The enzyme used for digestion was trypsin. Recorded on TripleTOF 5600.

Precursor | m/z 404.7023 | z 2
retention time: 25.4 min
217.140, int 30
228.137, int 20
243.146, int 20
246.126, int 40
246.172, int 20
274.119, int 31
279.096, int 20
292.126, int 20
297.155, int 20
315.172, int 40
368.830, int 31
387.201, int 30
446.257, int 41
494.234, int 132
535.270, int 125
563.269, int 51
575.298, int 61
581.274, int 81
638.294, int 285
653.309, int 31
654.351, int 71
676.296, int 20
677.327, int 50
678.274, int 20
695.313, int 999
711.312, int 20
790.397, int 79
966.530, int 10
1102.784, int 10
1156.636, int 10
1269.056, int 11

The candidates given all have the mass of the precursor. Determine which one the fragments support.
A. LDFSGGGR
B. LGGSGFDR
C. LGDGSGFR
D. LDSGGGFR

B fits best. b and y ions with a match: 1 for A, 6 for B, 2 for C and 1 for D.

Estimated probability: 99%
Fragment ions: 228.137 is b3, 297.155 is b4-H2O, 315.172 is b4, 494.234 is y4, 563.269 is y5-H2O, 581.274 is y5, 638.294 is y6, 678.274 is y7-NH3, 695.313 is y7